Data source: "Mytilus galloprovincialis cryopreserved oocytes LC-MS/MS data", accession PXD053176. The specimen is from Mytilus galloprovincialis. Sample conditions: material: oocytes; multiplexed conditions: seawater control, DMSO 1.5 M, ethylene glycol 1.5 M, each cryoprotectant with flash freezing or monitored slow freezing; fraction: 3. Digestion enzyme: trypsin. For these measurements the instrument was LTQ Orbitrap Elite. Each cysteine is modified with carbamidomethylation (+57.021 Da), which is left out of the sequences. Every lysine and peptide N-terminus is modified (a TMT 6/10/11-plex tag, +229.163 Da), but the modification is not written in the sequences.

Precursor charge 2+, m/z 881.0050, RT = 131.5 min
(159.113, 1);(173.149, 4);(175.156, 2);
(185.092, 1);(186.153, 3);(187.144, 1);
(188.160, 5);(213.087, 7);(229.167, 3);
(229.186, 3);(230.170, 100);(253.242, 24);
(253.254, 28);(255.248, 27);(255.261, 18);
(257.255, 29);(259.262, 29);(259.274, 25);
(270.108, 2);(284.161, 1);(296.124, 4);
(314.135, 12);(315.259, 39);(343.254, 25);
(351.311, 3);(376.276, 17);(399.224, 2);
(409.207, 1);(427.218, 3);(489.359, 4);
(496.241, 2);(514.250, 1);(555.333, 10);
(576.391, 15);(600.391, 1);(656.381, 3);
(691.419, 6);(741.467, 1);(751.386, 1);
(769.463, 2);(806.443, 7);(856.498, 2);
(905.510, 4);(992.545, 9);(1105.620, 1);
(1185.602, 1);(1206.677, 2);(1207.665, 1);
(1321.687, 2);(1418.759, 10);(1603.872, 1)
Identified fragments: 376.276 is y1 +K; 489.359 is y2 +I; 576.391 is y3 +S; 691.419 is y4 +D; 806.443 is y5 +D; 905.510 is y6 +V; 992.545 is y7 +S; 1105.620 is y8 +I; 1206.677 is y9 +T; 1418.759 is y11 +PD; 343.254 is b1 +I; 555.333 is b3 +PD; 656.381 is b4 +T; 769.463 is b5 +I; 856.498 is b6 +S; 315.259 is a1; 741.467 is a5; 296.124 is internal-PDT-H2O; 314.135 is internal-PDT; 427.218 is internal-PDTI; 514.250 is internal-PDTIS; 230.170 is cleaved tag
Possible peptides:
1. IPDTISVDDSIK (confidence 99%)
PTMs: only the fixed ones
Formula: C72[13C]8H135N15[15N]2O26
Protein match: Cytochrome c oxidase subunit 5b (MGAL_10B081062, A0A8B6G2D2)
Taxon: Mytilus galloprovincialis
Observed mass: 1759.995 Da